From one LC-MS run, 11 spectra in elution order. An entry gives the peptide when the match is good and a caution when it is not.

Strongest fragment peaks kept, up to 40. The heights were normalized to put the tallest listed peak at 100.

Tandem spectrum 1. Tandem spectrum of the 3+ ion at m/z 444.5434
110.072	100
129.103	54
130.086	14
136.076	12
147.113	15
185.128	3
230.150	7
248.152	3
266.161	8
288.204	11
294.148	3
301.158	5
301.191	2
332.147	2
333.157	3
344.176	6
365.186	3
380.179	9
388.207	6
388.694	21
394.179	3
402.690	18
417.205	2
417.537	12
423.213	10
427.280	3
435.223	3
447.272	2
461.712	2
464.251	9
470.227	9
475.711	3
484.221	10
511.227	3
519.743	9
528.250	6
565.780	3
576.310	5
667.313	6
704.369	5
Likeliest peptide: HKETGNHYAM(+15.99)K
Match confidence: 0.99
Fragment annotation:
110.072	100	immonium H
129.103	54	y1-18
130.086	14	y1-17
136.076	12	immonium Y
147.113	15	y1
185.128	3	none
230.150	7	y2-64
248.152	3	b2-18
266.161	8	b2
288.204	11	none
294.148	3	y2
301.158	5	y5-64(2+)
301.191	2	none
332.147	2	none
333.157	3	y5(2+)
344.176	6	none
365.186	3	y3
380.179	9	none
388.207	6	none
388.694	21	none
394.179	3	b7-17(2+)
402.690	18	b7(2+)
417.205	2	none
417.537	12	none
423.213	10	p-64(3+)
427.280	3	none
435.223	3	none
447.272	2	none
461.712	2	none
464.251	9	y4-64
470.227	9	none
475.711	3	b8-17(2+)
484.221	10	b8(2+)
511.227	3	y4-17
519.743	9	b9(2+)
528.250	6	y4
565.780	3	none
576.310	5	none
667.313	6	b6
704.369	5	none

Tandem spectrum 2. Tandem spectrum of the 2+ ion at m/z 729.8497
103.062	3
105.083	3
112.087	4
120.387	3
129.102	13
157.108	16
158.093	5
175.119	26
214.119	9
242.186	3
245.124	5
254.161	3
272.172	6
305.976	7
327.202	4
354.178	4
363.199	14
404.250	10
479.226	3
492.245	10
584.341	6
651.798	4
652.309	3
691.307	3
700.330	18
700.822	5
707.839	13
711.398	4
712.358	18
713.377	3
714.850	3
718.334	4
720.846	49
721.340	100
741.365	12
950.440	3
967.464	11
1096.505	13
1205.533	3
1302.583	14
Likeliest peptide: RPGGTQGSPEETSR
Match confidence: 0.90
Fragment annotation:
103.062	3	none
105.083	3	none
112.087	4	immonium R-17
120.387	3	none
129.102	13	none
157.108	16	y1-18
158.093	5	y1-17
175.119	26	y1
214.119	9	none
242.186	3	none
245.124	5	y2-17
254.161	3	b2
272.172	6	none
305.976	7	none
327.202	4	none
354.178	4	none
363.199	14	y3
404.250	10	none
479.226	3	none
492.245	10	y4
584.341	6	none
651.798	4	y13(2+)
652.309	3	none
691.307	3	none
700.330	18	y6-18
700.822	5	none
707.839	13	none
711.398	4	none
712.358	18	none
713.377	3	none
714.850	3	none
718.334	4	y6
720.846	49	p-18(2+)
721.340	100	p-17(2+)
741.365	12	b8
950.440	3	b10-17
967.464	11	b10
1096.505	13	b11
1205.533	3	y12
1302.583	14	y13

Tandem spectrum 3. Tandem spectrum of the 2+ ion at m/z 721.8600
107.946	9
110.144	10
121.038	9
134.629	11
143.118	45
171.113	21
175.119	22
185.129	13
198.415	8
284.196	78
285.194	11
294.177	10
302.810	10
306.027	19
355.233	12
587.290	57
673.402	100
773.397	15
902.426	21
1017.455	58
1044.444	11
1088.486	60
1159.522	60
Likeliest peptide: LAVAYSC(+57.02)LDFQR
Match confidence: 0.90
Fragment annotation:
107.946	9	none
110.144	10	none
121.038	9	none
134.629	11	none
143.118	45	none
171.113	21	none
175.119	22	y1
185.129	13	b2
198.415	8	none
284.196	78	b3
285.194	11	none
294.177	10	none
302.810	10	none
306.027	19	none
355.233	12	b4
587.290	57	none
673.402	100	none
773.397	15	none
902.426	21	none
1017.455	58	none
1044.444	11	none
1088.486	60	y8
1159.522	60	y9

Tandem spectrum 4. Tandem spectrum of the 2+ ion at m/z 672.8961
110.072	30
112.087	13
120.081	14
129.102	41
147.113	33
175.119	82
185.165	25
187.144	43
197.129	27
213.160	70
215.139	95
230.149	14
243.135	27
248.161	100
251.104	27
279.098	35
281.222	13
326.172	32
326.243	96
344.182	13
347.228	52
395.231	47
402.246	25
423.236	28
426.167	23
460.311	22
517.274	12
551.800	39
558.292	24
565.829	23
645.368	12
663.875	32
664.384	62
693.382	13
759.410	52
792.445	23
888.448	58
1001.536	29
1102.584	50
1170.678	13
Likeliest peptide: unidentified

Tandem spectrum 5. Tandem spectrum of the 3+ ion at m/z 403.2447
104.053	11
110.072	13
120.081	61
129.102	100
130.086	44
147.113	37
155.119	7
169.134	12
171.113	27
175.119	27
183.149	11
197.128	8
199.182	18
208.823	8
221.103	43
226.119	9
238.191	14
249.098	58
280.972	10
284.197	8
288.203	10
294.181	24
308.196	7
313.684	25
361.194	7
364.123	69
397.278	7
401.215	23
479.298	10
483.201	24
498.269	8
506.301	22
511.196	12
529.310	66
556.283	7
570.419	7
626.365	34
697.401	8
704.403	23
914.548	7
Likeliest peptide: VPPPLPQFGKK
Match confidence: 0.85
Fragment annotation:
104.053	11	none
110.072	13	none
120.081	61	immonium F
129.102	100	y1-18
130.086	44	y1-17
147.113	37	y1
155.119	7	none
169.134	12	a2
171.113	27	none
175.119	27	none
183.149	11	none
197.128	8	b2
199.182	18	none
208.823	8	none
221.103	43	none
226.119	9	none
238.191	14	none
249.098	58	none
280.972	10	none
284.197	8	none
288.203	10	none
294.181	24	b3
308.196	7	int(PPL)
313.684	25	none
361.194	7	none
364.123	69	none
397.278	7	none
401.215	23	none
479.298	10	y4
483.201	24	none
498.269	8	none
506.301	22	y9(2+)
511.196	12	none
529.310	66	none
556.283	7	none
570.419	7	none
626.365	34	none
697.401	8	none
704.403	23	y6
914.548	7	y8

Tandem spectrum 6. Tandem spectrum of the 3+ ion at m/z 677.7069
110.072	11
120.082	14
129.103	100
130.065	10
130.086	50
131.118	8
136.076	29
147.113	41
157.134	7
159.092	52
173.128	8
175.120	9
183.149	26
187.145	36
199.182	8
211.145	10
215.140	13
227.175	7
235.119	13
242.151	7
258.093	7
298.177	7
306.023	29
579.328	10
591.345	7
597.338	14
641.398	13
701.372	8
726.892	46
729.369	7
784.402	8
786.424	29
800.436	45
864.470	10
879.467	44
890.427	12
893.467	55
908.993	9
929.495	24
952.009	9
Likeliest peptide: TLTIELRRPENEFWVK
Match confidence: 0.85
Fragment annotation:
110.072	11	none
120.082	14	immonium F
129.103	100	y1-18
130.065	10	none
130.086	50	y1-17
131.118	8	none
136.076	29	none
147.113	41	y1
157.134	7	none
159.092	52	immonium W
173.128	8	none
175.120	9	none
183.149	26	none
187.145	36	a2
199.182	8	none
211.145	10	none
215.140	13	b2
227.175	7	none
235.119	13	none
242.151	7	none
258.093	7	none
298.177	7	b3-18
306.023	29	none
579.328	10	y4
591.345	7	none
597.338	14	none
641.398	13	none
701.372	8	none
726.892	46	b12(2+)
729.369	7	none
784.402	8	none
786.424	29	none
800.436	45	b13(2+)
864.470	10	none
879.467	44	none
890.427	12	none
893.467	55	b14(2+)
908.993	9	y14(2+)
929.495	24	none
952.009	9	none

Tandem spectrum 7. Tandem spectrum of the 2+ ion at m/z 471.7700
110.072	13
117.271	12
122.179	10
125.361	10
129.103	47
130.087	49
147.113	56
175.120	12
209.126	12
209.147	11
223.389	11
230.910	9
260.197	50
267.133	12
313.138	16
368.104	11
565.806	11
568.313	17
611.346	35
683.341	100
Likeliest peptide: KYYLDLK
Match confidence: 0.70
Fragment annotation:
110.072	13	none
117.271	12	none
122.179	10	none
125.361	10	none
129.103	47	y1-18
130.087	49	y1-17
147.113	56	y1
175.120	12	none
209.126	12	none
209.147	11	none
223.389	11	none
230.910	9	none
260.197	50	y2
267.133	12	none
313.138	16	none
368.104	11	none
565.806	11	none
568.313	17	b4
611.346	35	none
683.341	100	b5

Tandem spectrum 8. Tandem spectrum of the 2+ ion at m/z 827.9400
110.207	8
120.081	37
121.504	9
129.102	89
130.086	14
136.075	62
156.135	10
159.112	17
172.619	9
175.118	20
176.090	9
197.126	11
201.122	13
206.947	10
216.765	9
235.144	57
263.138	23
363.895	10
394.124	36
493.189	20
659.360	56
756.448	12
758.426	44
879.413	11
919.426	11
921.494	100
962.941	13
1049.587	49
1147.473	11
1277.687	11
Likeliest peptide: VYDDLKYVWLQGR
Match confidence: 0.90
Fragment annotation:
110.207	8	none
120.081	37	none
121.504	9	none
129.102	89	none
130.086	14	none
136.075	62	immonium Y
156.135	10	none
159.112	17	none
172.619	9	none
175.118	20	y1
176.090	9	none
197.126	11	none
201.122	13	none
206.947	10	none
216.765	9	none
235.144	57	a2
263.138	23	b2
363.895	10	none
394.124	36	int(YDD)
493.189	20	b4
659.360	56	y5
756.448	12	none
758.426	44	y6
879.413	11	b7-18
919.426	11	none
921.494	100	y7
962.941	13	none
1049.587	49	y8
1147.473	11	none
1277.687	11	y10

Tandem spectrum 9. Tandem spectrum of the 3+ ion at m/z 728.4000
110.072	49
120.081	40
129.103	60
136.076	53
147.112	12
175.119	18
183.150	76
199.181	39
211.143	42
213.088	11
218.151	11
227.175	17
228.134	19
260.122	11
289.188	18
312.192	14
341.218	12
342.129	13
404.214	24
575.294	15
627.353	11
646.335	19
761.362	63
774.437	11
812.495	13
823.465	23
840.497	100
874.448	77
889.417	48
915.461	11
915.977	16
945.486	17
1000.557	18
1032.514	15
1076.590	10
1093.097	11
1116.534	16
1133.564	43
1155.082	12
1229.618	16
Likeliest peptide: unknown

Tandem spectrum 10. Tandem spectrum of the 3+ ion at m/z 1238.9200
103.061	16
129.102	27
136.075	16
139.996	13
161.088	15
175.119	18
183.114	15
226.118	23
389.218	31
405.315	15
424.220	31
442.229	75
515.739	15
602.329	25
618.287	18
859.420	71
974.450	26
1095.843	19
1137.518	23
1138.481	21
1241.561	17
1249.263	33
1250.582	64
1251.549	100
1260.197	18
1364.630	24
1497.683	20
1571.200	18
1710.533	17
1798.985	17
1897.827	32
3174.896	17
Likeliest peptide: no reliable match

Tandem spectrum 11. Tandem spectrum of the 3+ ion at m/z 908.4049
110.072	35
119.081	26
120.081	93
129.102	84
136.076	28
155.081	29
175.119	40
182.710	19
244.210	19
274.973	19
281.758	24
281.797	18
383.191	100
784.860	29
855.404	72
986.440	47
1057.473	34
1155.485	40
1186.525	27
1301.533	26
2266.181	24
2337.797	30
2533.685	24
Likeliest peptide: KMMQEAMSAFPGIDEAMSYAEVMR
Match confidence: 0.90
Fragment annotation:
110.072	35	none
119.081	26	none
120.081	93	immonium F
129.102	84	none
136.076	28	immonium Y
155.081	29	int(PG)
175.119	40	y1
182.710	19	none
244.210	19	none
274.973	19	none
281.758	24	none
281.797	18	none
383.191	100	int(PGID)
784.860	29	y14(2+)
855.404	72	y7
986.440	47	y8
1057.473	34	y9
1155.485	40	b10
1186.525	27	y10
1301.533	26	y11
2266.181	24	none
2337.797	30	none
2533.685	24	none

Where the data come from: Source organism: Homo sapiens. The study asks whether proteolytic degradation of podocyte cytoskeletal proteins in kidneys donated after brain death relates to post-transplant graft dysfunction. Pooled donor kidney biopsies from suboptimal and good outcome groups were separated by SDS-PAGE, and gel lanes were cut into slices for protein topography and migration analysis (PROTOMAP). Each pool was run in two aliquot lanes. Sample details: run type: fraction series; material: kidney cortex biopsy, pooled; fraction: gel slice 15. The proteins were cleaved with trypsin. These spectra were measured on Q Exactive HF.